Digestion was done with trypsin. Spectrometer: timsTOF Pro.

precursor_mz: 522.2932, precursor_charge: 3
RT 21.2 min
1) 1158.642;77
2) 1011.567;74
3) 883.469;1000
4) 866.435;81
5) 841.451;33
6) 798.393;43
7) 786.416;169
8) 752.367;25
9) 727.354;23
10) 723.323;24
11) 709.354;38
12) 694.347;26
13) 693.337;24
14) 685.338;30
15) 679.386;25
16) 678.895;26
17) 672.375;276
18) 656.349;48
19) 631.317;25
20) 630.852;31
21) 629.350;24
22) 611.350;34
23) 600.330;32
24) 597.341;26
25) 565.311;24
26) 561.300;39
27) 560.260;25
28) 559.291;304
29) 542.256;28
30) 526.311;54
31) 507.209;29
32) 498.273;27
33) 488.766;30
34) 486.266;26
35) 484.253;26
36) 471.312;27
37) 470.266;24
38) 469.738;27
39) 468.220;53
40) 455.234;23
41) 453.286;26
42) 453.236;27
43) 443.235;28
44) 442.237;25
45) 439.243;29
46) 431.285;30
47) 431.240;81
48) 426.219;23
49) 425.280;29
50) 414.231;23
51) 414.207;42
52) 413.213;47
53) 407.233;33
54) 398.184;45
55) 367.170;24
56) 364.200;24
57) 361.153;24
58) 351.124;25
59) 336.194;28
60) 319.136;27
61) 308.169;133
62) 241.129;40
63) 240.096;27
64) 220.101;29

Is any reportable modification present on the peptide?
No, nothing to report.

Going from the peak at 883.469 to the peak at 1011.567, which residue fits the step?
The residue mass of lysine (K) is 128.095, which matches the gap of 128.098.

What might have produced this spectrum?
AHVVFKPNLQQQR - 0.99

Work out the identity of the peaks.
308.169 b3, 407.233 b4, 414.207 y3-NH3, 431.240 y3, 442.237 y7^2, 542.256 y4-NH3, 559.291 y4, 629.350 y10^2, 672.375 y5, 678.895 y11^2, 709.354 internal-PNLQQQ, 786.416 y6, 866.435 y7-NH3, 883.469 y7, 1011.567 y8, 1158.642 y9

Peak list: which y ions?
y3, y4, y5, y6, y7, y8, y9, y10 and y11.

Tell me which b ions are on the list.
b3 and b4.

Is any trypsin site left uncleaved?
No, none.